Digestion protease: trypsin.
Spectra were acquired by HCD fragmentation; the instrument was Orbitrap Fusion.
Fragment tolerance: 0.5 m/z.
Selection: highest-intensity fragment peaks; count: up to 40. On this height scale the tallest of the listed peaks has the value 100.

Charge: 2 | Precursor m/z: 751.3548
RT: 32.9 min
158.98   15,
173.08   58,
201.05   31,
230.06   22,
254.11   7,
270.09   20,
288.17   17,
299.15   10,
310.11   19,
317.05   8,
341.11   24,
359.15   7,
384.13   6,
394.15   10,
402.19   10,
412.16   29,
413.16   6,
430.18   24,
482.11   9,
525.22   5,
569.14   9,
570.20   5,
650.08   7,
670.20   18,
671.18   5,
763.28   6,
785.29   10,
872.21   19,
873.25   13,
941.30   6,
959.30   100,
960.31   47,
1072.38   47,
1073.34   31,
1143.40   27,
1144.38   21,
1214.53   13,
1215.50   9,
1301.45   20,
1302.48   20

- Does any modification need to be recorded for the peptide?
  No, none to report.

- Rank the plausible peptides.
  SLSAAISSDTSGDYK, probability 0.99

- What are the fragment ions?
  a2 at 173.08 | b2 at 201.05 | b3-18 at 270.09 | b3 at 288.17 | y2 at 310.11 | b4-18 at 341.11 | b4 at 359.15 | y7-18^2+ at 384.13 | a5 at 402.19 | b5-18 at 412.16 | b5 at 430.18 | y4 at 482.11 | b6-18 at 525.22 | y5 at 569.14 | y6 at 670.20 | y6 M+1 at 671.18 | y7 at 785.29 | y8 at 872.21 | y8 M+1 at 873.25 | y9-18 at 941.30 | y9 at 959.30 | y9 M+1 at 960.31 | y10 at 1072.38 | y10 M+1 at 1073.34 | y11 at 1143.40 | y11 M+1 at 1144.38 | y12 at 1214.53 | y12 M+1 at 1215.50 | y13 at 1301.45 | y13 M+1 at 1302.48